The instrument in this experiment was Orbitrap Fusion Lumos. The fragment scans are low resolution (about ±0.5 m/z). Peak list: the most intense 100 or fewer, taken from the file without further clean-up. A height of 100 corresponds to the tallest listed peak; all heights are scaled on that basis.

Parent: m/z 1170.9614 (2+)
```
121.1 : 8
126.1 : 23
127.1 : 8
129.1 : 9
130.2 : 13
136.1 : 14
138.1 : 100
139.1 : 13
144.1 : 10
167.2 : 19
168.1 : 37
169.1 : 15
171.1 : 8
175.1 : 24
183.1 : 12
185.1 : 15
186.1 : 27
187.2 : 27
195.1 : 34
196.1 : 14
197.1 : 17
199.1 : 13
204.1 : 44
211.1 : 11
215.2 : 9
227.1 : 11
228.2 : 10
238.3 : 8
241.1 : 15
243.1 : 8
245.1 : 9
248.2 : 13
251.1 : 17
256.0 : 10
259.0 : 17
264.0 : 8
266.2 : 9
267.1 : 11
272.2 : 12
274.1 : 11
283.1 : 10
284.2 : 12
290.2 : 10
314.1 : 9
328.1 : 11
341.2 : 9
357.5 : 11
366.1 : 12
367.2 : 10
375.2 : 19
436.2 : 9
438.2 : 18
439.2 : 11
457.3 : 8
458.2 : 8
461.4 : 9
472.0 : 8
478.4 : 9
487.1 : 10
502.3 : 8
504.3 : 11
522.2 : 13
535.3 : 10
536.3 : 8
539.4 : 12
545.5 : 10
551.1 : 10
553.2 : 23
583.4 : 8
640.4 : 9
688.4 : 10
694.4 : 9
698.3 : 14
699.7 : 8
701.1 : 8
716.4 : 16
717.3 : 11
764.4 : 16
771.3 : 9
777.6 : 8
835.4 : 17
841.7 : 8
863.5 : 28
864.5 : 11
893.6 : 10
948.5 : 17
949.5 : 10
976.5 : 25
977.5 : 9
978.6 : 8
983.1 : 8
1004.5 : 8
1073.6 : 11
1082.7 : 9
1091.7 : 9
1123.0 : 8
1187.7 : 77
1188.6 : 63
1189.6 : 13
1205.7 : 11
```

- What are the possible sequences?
  HGAGDDY[+79.9663]FIPS[+79.9663]QEFLEAER (confidence 0.99)

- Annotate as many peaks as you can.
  [(167.2, "a2"), (175.1, "y1"), (195.1, "b2"), (238.3, "a3"), (248.2, "b3-H2O"), (266.2, "b3"), (375.2, "y3"), (438.2, "b5"), (504.3, "y4"), (535.3, "b6-H2O"), (553.2, "b6"), (699.7, "y11 2+"), (764.4, "y6"), (1004.5, "y8-NH3"), (1187.7, "y10-H3PO4")]

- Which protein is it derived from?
  SPARC-like protein 1 (Sparcl1, P70663), residues 343 to 361.

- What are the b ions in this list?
  b2, b3, b5 and b6.

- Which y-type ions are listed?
  y1, y3, y4, y6 and y11.